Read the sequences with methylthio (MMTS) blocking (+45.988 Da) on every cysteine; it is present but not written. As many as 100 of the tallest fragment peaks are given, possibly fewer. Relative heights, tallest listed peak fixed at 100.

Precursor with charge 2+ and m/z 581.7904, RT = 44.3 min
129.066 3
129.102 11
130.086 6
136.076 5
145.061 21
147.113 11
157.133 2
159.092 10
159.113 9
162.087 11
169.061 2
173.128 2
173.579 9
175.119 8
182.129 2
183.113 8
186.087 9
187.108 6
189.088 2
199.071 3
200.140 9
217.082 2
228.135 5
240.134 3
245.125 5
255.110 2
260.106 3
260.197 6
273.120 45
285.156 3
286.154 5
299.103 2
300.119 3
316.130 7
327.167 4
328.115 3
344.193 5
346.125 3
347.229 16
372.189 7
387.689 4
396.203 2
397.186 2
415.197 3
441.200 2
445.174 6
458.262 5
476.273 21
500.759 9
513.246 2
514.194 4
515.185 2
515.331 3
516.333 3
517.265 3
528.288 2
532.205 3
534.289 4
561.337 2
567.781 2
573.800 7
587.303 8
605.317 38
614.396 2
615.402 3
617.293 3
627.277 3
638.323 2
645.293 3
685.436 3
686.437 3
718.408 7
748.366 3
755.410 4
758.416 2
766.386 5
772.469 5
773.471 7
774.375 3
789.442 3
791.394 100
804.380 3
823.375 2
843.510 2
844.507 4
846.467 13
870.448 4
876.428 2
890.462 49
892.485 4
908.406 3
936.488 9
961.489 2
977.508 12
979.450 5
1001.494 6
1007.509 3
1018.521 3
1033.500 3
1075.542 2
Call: SGQVWEESLK - high, 99%
Theoretical neutral mass: 1161.5666 Da | Mass error: -0.3 ppm | Intensity explained: 64% | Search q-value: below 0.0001 | Source protein: Lactoperoxidase (Lpo, Q5SW46) | Position in protein: 87-96 | Observed mass: 1161.566 Da | Residues the ladder does not order: none
Annotated peaks:
129.102 y1-H2O
130.086 y1-NH3
145.061 b2
147.113 y1
159.092 immonium W
186.087 internal GQ
200.140 internal QV-CO
228.135 internal QV
245.125 a3
255.110 b3-H2O
260.197 y2
273.120 b3
285.156 internal GQV
286.154 internal VW
316.130 internal WE
328.115 internal EES-H2O
344.193 a4
346.125 internal EES
347.229 y3
372.189 b4
387.689 y6-NH3²⁺
396.203 y6²⁺
397.186 internal VWE-H2O
415.197 internal VWE
445.174 internal WEE
458.262 y4-H2O
476.273 y4
500.759 y8-H2O²⁺
532.205 internal WEES
587.303 y5-H2O
605.317 y5
774.375 y6-NH3
791.394 y6
890.462 y7
1001.494 y8-NH3
1018.521 y8
1075.542 y9
Likely interfering peptide: DTTASAVAVGLR (2+, m/z 580.82): y1 175.119, b2 217.082, y5 515.331, y6 614.396, y7 685.436, y8 772.469, y9 843.510

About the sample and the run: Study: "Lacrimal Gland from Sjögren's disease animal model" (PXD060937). Taxonomy: Mus musculus. The sample: material: lacrimal gland; strain: BALB/c; health: healthy control; time: 38 weeks of age; extract: urea lysate, S-Trap tryptic digest. The digestion used trypsin. Data were collected with HCD fragmentation on Orbitrap Fusion ETD.